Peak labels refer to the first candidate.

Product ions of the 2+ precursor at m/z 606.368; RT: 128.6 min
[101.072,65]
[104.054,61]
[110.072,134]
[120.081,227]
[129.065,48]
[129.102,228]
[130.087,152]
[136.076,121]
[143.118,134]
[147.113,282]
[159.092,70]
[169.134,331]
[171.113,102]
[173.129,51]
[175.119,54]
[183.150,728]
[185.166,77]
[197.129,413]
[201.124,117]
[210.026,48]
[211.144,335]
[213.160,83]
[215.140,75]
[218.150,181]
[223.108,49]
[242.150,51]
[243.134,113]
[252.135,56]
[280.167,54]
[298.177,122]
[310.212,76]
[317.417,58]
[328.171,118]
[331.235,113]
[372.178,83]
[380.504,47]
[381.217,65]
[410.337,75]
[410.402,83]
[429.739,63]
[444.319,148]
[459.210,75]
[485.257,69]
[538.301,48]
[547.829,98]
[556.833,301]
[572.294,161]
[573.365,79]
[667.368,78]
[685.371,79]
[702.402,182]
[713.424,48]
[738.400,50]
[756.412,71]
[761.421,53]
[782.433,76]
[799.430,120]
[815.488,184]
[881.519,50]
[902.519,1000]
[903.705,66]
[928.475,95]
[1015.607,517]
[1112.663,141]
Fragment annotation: y1+ (147.11), y2+ (218.15), y3+ (331.24), y4+ (444.32), y5+ (573.37), y6+ (702.40), y7+ (815.49), y8+ (902.52), y9+ (1015.61), y10+ (1112.66), y10++ (556.83), b2+ (197.13), b3+ (310.21), y1-H2O+ (129.10), y1-NH3+ (130.09), y2-NH3+ (201.12), y6-NH3+ (685.37), y10-H2O++ (547.83), a2+ (169.13), internal-PL-CO (183.15), internal-PL (211.14), internal-LE-CO (215.14), internal-LE (243.13), internal-PLS-H2O (280.17), internal-PLS (298.18), internal-LEE (372.18), internal-SLEE (459.21)
Proposed peptide: VPLSLEELLAK
Probability correct: 99%
Modifications: none
Formula: C56H98N12O17
Matched intensity: 68%
Backbone bonds with an ion: 10 of 10
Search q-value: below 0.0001
Protein: Probable ATP-dependent RNA helicase DDX23 (DPMN_064711, A0A9D4CCQ5)
Measured neutral mass: 1210.721 Da
Residues the ladder does not order: none

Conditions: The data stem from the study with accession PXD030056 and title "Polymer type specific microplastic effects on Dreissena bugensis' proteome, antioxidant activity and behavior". Species sampled: Dreissena rostriformis bugensis. The sample: material: digestive gland. Digested with trypsin. Acquired on Q Exactive HF-X.